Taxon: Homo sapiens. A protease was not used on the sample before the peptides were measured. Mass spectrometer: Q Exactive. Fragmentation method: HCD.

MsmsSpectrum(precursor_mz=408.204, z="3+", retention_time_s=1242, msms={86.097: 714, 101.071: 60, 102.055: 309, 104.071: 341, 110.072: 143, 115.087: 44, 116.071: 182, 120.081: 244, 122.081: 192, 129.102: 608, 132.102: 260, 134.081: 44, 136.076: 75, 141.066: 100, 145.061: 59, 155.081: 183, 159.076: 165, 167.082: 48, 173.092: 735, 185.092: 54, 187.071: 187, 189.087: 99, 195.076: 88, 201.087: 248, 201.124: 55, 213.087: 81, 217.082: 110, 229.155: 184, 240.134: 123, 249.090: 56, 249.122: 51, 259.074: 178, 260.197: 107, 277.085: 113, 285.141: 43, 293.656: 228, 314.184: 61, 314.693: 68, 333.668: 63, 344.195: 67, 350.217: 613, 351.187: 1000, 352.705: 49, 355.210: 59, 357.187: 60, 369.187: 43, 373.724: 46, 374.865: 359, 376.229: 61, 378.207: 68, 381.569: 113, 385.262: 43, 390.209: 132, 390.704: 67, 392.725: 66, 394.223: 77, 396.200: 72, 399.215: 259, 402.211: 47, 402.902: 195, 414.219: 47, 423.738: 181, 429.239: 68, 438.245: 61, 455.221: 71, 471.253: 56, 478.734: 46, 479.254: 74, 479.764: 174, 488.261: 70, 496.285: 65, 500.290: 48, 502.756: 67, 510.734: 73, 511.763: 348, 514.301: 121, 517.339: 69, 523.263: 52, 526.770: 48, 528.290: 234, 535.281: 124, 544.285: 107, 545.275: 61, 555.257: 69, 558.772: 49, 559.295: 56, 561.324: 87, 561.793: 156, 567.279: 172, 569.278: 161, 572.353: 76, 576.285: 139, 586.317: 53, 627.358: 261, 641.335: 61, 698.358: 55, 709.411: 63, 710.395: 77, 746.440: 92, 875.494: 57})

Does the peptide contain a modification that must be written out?
Yes, it is modified: oxidation on M3.

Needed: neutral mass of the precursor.
1221.590 Da = 3 × (m/z − 1.00728).

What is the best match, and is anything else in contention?
AEM[Oxidation]ETQKEKI (confidence 0.99)

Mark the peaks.
86.10 = immonium L/I, 101.07 = immonium Q, 102.06 = immonium E, 132.10 = y1, 173.09 = a2, 201.09 = b2, 260.20 = y2, 373.72 = y6^2+, 429.24 = y7-H2O^2+, 438.25 = y7^2+, 479.76 = y8-CH4SO^2+, 502.76 = y8-H2O^2+, 511.76 = y8^2+, 514.30 = int. QKEK, 517.34 = y4, 544.29 = y9-CH4SO^2+, 567.28 = y9-H2O^2+, 576.29 = y9^2+, 746.44 = y6

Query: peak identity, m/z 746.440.
m/z: 746.440 | Ion: y6 | Description: the last 6 residues (TQKEKI), charge 1+